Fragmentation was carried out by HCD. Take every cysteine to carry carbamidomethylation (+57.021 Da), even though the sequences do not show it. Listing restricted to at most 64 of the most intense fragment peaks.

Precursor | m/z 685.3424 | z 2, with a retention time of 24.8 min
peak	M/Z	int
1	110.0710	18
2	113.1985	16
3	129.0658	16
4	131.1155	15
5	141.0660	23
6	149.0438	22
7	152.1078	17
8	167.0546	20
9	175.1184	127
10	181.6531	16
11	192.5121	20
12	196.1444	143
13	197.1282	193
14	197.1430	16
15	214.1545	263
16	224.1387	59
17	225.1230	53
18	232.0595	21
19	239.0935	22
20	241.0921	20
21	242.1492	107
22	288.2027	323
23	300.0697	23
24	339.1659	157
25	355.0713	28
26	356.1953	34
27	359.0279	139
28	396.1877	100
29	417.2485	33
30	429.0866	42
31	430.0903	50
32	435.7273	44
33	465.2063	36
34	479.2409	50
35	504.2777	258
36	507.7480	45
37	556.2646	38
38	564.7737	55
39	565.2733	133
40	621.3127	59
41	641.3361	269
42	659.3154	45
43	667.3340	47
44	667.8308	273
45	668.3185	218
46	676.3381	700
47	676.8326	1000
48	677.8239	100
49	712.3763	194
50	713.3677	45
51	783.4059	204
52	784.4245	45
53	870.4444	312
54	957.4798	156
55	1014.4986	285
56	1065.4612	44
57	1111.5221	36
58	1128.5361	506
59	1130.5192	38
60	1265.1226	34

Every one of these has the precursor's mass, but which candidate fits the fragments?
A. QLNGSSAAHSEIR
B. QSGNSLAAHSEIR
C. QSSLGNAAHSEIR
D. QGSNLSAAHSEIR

The answer is A, QLNGSSAAHSEIR.

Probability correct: 99%
Annotated peaks:
110.0710 immonium H
175.1184 y(1)
214.1545 a(2)
224.1387 b(2)-H2O
225.1230 b(2)-NH3
242.1492 b(2)
288.2027 y(2)
339.1659 b(3)-NH3
356.1953 b(3)
396.1877 b(4)-NH3
417.2485 y(3)
435.7273 y(8)²⁺
479.2409 y(9)²⁺
504.2777 y(4)
507.7480 y(10)²⁺
556.2646 y(11)-NH3²⁺
564.7737 y(11)²⁺
621.3127 y(12)²⁺
641.3361 y(5)
676.3381 parent-H2O²⁺
676.8326 parent-NH3²⁺
712.3763 y(6)
783.4059 y(7)
870.4444 y(8)
957.4798 y(9)
1014.4986 y(10)
1065.4612 b(11)-NH3
1111.5221 y(11)-NH3
1128.5361 y(11)